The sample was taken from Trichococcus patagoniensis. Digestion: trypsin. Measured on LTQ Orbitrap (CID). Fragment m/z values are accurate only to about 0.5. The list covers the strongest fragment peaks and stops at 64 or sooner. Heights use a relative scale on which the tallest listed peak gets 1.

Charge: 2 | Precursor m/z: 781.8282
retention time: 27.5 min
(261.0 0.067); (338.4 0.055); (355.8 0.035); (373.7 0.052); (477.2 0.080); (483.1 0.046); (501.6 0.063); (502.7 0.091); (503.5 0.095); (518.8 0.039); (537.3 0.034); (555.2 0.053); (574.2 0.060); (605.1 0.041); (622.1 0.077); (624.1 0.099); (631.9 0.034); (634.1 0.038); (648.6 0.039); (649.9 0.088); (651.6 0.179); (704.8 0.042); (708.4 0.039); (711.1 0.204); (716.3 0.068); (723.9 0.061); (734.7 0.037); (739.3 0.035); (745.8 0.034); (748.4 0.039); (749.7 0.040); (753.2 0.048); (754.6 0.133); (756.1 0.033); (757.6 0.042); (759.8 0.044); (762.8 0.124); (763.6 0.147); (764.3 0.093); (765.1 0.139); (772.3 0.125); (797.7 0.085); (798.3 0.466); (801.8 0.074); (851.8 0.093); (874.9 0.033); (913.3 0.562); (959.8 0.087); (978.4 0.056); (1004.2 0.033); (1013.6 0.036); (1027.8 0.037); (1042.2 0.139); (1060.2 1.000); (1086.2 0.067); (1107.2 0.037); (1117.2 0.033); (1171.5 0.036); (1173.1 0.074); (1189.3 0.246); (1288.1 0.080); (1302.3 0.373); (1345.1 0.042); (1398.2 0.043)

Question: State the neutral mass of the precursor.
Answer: The m/z less the proton mass (1.00728), all multiplied by 2, is 1561.642 Da.

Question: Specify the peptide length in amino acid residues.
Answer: Number of residues: 14.

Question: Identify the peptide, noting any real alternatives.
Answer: MELEFDSSM[Oxidation]SDGAK
How sure: very strong

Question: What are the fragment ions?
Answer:
1060.2 → y10
913.3 → y9
798.3 → y8
1302.3 → y12
1189.3 → y11
711.1 → y7
651.6 → y12^2
1042.2 → y10-H2O
765.1 → b6
624.1 → y6
649.9 → b5
477.2 → y5
622.1 → a5
1173.1 → b10
716.3 → y13^2
1086.2 → b9
261.0 → b2

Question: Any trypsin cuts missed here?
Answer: Zero.

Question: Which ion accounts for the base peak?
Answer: The annotation at m/z 1060.2 is y10, which stands for the last 10 residues (FDSSMSDGAK), charge 1+.